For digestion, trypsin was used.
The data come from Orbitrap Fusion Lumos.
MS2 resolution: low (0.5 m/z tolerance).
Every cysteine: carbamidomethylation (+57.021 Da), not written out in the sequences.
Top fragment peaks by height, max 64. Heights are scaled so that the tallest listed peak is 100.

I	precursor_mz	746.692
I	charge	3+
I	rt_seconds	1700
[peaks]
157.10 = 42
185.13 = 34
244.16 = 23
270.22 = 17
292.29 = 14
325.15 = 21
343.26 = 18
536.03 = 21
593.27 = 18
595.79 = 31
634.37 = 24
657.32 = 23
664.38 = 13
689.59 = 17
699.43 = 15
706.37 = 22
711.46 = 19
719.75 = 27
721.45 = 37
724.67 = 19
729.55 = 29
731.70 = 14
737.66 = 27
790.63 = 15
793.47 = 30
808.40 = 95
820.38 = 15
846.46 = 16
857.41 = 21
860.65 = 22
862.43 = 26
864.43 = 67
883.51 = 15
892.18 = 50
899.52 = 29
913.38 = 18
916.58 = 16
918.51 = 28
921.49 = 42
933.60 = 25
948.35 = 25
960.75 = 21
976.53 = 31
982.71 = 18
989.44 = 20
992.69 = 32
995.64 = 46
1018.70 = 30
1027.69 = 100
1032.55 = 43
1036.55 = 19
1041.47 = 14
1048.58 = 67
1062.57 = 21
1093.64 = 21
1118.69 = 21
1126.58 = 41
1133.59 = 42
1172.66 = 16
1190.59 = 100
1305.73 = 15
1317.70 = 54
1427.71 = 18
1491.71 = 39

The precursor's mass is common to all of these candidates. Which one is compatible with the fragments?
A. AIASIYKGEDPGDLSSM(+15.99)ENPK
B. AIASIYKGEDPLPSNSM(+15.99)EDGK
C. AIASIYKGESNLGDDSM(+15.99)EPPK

A fits best. Count of matched b and y ions: 19 for A, 15 for B and 9 for C.

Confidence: secure
Peaks accounted for: y11+ (1190.59), y19++ (1027.69), y7+ (808.40), b10+ (1048.58), b13+ (1317.70), y16++ (892.18), y8+ (921.49), a2+ (157.10), y14+ (1491.71), y6+ (721.45), b2+ (185.13), y11++ (595.79), b7-H2O+ (729.55), y17++ (948.35), b9+ (933.60), y5+ (634.37), y2+ or y4++ (244.16), b4-H2O+ (325.15), y10+ (1093.64), y9+ (1036.55), b4+ (343.26), b9-NH3+ (916.58), y12+ (1305.73)